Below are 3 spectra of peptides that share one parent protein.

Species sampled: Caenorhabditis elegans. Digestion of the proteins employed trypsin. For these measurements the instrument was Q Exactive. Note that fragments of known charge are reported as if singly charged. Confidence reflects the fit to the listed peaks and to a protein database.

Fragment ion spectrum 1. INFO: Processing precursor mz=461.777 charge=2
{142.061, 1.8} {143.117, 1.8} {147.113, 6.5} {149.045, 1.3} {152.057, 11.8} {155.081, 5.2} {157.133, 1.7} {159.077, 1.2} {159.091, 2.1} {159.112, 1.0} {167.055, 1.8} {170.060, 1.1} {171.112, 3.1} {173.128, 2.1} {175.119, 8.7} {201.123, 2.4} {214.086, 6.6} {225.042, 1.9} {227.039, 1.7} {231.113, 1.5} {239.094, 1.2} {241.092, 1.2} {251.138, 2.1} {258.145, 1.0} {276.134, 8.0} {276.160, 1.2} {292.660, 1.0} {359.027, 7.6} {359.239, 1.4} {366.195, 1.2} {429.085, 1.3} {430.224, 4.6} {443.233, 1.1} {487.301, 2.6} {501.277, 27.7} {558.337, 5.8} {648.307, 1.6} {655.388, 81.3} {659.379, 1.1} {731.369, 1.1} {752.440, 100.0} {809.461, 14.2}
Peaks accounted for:
y1: 175.119
y3: 359.239
y4: 487.301
y5: 558.337
y6: 655.388
y7: 752.440
y8: 809.461
b2: 171.112
a2: 143.117
internal GP: 155.081
Likeliest peptide: IGPPAQAIR
How sure: 99%
Could also be: n/a

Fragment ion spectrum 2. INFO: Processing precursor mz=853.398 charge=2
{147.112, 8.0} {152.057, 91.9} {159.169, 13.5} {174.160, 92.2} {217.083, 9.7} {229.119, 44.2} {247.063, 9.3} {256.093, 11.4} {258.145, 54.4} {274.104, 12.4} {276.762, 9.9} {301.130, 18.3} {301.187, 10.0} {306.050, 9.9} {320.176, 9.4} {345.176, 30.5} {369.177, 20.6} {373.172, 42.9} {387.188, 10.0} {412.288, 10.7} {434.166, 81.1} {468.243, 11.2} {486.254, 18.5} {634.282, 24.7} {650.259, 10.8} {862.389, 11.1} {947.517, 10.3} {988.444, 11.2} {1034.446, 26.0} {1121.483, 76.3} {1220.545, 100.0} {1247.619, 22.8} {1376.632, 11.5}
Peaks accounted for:
y3: 434.166
y5: 634.282
y7: 862.389
y9: 1034.446
y10: 1121.483
y11: 1220.545
y13: 1376.632
b2: 229.119
b4: 387.188
b5: 486.254
b4-H2O: 369.177
b5-H2O: 468.243
internal DT: 217.083
internal DTG-H2O: 256.093
internal TGV: 258.145
internal DTG: 274.104
internal HY: 301.130
internal DTGV: 373.172
Likeliest peptide: IDTGVVSGDEVSIHYD
How sure: 99%
Could also be: n/a

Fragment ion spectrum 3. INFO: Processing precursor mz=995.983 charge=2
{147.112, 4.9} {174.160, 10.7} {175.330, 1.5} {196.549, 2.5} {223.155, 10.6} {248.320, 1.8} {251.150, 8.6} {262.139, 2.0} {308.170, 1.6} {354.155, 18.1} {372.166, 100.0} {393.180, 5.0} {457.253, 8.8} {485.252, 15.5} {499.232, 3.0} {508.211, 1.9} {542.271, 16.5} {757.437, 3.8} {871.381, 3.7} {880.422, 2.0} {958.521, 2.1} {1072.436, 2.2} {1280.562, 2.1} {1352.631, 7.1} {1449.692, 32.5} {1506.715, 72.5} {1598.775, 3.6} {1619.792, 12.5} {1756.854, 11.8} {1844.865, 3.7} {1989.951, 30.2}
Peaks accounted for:
y1: 147.112
y2: 262.139
y3: 393.180
y4: 508.211
y7: 871.381
y12: 1352.631
y13: 1449.692
y14: 1506.715
y15: 1619.792
y16: 1756.854
b3: 372.166
b4: 485.252
b5: 542.271
b15: 1598.775
b17: 1844.865
b3-H2O: 354.155
a4: 457.253
internal HI-CO: 223.155
internal HI: 251.150
internal HIG: 308.170
Likeliest peptide: AYHIGPPLAAESYLN(deam)MDK
How sure: 99%
Could also be: n/a

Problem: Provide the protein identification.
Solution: Methylcrotonoyl-CoA carboxylase subunit alpha, mitochondrial (mccc-1, O45430).

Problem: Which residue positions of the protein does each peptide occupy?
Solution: AYHIGPPLAAESYLNMDK (65-82), IGPPAQAIR (120-128), IDTGVVSGDEVSIHYD (384-399).

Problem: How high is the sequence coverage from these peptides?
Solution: In residues: 43 of 671, or 6%.